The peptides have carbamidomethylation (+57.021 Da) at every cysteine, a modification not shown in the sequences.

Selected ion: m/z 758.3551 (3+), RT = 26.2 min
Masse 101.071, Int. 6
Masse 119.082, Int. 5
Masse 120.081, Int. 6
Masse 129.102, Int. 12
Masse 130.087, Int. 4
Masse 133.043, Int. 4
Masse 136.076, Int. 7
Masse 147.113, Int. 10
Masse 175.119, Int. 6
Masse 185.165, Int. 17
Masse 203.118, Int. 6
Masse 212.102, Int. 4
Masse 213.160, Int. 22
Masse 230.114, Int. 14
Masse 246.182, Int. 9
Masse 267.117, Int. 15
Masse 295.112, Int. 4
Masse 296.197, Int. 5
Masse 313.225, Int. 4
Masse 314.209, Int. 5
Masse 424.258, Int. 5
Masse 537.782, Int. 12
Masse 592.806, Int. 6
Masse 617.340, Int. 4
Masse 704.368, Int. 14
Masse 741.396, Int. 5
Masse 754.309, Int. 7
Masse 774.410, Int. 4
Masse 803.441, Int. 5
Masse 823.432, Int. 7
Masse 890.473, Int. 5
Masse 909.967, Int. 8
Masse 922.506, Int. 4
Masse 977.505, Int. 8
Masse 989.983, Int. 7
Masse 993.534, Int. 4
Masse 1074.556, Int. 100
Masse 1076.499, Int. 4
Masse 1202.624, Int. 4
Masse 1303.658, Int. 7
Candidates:
1. M(ox)FCGDVGENRFEEVDIIVK	0.90
PTMs: oxidation on M1 | Chemical formula: C98H153N25O33S2 | Intensity explained: 31% | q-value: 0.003 | Measured neutral mass: 2272.043 Da | Order not fixed by the main ion series: M1-F2, G4-V6, G7-I17
Matched peaks: y1 147.113, y2 246.182, y13++ 774.410, y16++ 909.967, y17++ 989.983, b2 295.112, y1-H2O 129.102, y1-NH3 130.087, a2 267.117, internal IV-CO 185.165, internal IV 213.160, F immonium 120.081, C(cam) immonium 133.043

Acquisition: The digestion used trypsin. Which instrument? Orbitrap Exploris 480.